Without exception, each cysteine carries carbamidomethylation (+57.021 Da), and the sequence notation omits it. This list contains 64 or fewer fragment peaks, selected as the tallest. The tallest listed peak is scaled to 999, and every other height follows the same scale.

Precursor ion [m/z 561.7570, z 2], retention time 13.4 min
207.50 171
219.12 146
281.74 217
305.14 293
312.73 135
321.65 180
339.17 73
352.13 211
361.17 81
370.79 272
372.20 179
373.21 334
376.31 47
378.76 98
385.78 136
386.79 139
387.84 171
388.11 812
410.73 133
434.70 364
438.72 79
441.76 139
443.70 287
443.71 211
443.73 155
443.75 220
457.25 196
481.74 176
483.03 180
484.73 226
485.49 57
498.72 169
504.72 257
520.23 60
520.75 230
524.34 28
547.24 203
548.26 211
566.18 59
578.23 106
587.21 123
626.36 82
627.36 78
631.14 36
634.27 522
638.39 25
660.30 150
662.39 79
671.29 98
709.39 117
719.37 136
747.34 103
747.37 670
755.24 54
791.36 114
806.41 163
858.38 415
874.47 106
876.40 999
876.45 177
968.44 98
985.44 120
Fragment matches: [(520.23, "y(4)"), (634.27, "y(5)"), (747.37, "y(6)"), (876.40, "y(7)"), (858.38, "y(7)-H2O"), (219.12, "a(2)")]
Possible identities:
- M(+15.99)VEINESER [0.99]
Molecular formula: C44H75N13O19S
Mass error: -2.5 ppm
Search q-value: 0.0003
Order not shown by the fragments: M1-V2, E6-R9

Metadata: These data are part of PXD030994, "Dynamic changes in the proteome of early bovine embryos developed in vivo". Derived from Bos taurus. Sample conditions: strain: Holstein (donor dams); material: pooled embryos; setting: developed in vivo; time: blastocyst. Digestion of the proteins employed trypsin. Instrument: timsTOF Pro.